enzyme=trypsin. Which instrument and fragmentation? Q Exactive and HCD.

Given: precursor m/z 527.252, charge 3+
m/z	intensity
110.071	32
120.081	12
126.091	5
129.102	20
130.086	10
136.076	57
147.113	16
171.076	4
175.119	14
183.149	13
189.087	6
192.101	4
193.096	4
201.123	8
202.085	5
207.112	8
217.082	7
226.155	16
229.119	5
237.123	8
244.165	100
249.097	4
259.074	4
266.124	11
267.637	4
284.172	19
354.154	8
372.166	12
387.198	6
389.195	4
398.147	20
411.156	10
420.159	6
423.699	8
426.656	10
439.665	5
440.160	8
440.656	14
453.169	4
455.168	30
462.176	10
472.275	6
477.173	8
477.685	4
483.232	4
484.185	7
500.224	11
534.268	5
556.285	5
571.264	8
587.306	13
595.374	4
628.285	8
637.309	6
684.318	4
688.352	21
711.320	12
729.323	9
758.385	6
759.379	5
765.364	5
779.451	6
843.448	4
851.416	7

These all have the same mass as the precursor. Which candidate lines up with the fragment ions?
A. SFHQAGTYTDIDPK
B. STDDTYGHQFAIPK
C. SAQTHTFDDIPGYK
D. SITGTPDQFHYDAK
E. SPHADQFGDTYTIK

Choice A (SFHQAGTYTDIDPK).

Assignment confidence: 99%
Peak assignments: 147.113 = y1 +K | 244.165 = y2 +P | 472.275 = y4 +ID | 587.306 = y5 +D | 688.352 = y6 +T | 851.416 = y7 +Y | 372.166 = b3 +SFH | 500.224 = b4 +Q | 571.264 = b5 +A | 628.285 = b6 +G | 729.323 = b7 +T | 129.102 = y1-H2O | 130.086 = y1-NH3 | 226.155 = y2-H2O | 354.154 = b3-H2O | 711.320 = b7-H2O | 207.112 = a2 | 189.087 = internal TD-CO | 201.123 = internal DI-CO | 217.082 = internal TD | 229.119 = internal DI | 266.124 = internal HQ | 110.071 = imm(H) | 120.081 = imm(F) | 136.076 = imm(Y)